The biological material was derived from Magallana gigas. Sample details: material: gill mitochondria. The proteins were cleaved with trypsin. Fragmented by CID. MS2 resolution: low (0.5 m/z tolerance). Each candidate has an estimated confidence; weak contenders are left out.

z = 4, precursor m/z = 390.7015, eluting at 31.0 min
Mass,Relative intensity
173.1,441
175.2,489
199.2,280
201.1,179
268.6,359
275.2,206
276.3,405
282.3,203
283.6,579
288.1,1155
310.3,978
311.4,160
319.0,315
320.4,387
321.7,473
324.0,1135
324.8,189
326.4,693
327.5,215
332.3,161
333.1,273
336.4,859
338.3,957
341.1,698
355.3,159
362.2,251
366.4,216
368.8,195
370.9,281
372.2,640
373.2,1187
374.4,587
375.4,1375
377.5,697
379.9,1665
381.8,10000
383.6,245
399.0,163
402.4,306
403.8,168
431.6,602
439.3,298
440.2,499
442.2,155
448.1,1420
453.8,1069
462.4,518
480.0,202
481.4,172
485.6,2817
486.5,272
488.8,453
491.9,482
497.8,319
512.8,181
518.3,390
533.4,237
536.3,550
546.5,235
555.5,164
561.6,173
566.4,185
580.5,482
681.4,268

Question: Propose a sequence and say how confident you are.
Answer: SLHLDDNKTPTYR - 0.99

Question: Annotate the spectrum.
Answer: 175.2 (y1) | 310.3 (a3) | 338.3 (y2 or b3) | 439.3 (y3) | 536.3 (y4) | 681.4 (b6)

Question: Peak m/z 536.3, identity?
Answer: m/z 536.3 is assigned as y4, that is, the last 4 residues (PTYR), charge 1+.

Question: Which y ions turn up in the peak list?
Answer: y1, y3 and y4.

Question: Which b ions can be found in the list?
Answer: b6.

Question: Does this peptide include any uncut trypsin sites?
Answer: Total missed: 1 (after K8).